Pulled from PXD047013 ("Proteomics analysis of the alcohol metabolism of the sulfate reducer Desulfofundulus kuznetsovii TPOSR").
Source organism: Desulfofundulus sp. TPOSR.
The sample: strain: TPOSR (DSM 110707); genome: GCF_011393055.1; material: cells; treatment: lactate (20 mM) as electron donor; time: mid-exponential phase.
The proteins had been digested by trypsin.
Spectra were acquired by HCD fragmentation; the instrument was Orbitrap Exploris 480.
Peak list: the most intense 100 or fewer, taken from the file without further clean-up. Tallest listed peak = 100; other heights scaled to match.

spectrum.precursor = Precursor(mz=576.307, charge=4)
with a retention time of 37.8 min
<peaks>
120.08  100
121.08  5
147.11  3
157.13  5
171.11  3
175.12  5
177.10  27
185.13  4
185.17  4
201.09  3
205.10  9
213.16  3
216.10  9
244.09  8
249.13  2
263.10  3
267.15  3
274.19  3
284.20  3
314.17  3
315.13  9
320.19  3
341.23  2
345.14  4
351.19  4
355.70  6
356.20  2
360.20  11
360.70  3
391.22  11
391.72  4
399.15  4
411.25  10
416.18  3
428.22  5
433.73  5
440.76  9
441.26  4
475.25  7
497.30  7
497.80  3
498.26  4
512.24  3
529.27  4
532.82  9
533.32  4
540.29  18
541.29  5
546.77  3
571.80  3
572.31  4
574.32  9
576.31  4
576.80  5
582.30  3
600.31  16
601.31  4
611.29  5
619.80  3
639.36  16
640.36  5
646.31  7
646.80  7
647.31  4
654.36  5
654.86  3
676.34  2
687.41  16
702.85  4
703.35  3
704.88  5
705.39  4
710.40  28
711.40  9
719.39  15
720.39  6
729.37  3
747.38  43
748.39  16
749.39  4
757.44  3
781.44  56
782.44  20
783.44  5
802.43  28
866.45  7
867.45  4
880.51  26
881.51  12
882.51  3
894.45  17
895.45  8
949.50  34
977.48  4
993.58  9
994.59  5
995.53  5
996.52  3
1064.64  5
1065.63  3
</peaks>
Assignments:
mz,ion
120.08,immonium F
781.44,y7
747.38,b7
710.40,y6
880.51,y8
782.44,y7 iso1
540.29,y4
894.45,b8
748.39,b7 iso1
600.31,b6
639.36,y5
719.39,a7
881.51,y8 iso1
391.22,y7++
411.25,y3
711.40,y6 iso1
216.10,int(TN)
315.13,int(NEA)
440.76,y8++
993.58,y9
532.82,y10++
895.45,b8 iso1
244.09,int(NE)
646.31,b12-H2O++
497.30,y9++
720.39,a7 iso1
355.70,y6++
654.36,y12++
640.36,y5 iso1
1064.64,y10
611.29,b11-NH3++
121.08,immonium F iso1
157.13,a2
994.59,y9 iso1
175.12,y1
704.88,y13++
783.44,y7 iso2
428.22,int(NEAL)
572.31,a6
576.31,p++++
441.26,y8++ iso1
185.17,int(LV-CO)
185.13,b2
345.14,int(TNE)
702.85,b13-H2O++
977.48,b9-H2O
705.39,y13++ iso1
601.31,b6 iso1
498.26,b9++
533.32,y10++ iso1
391.72,y7++ iso1
749.39,b7 iso2
619.80,b11++
497.80,y9++ iso1
654.86,y12++ iso1
703.35,b13-H2O++ iso1
314.17,int(EAL)
582.30,b6-H2O
284.20,int(ALV)
213.16,int(LV)
171.11,int(VA)
274.19,y2
571.80,p-H2O++++
729.37,b7-H2O
546.77,b10-NH3++
882.51,y8 iso2
320.19,y5++
201.09,int(EA)
249.13,int(FT)
341.23,b3
356.20,y6++ iso1
Peptide: AIRDGSFFTNEALVAAVEHVR, probability 99%
Molecular formula: C102H160N30O31 | Calculated monoisotopic mass: 2301.1866 Da | Protein: 2,3-bisphosphoglycerate-independent phosphoglycerate mutase (gpmI, A0A1M6C4R3) | Protein positions: 87-107 | Neutral mass: 2301.199 Da | Residues whose order the peaks leave open: A1-I2, D4-S6, N10-E11
Likely interfering peptide: GFFDINDVVK [z=2] - y1 147.11, b2 205.10, y5 574.32, y6 687.41, y7 802.43, y8 949.50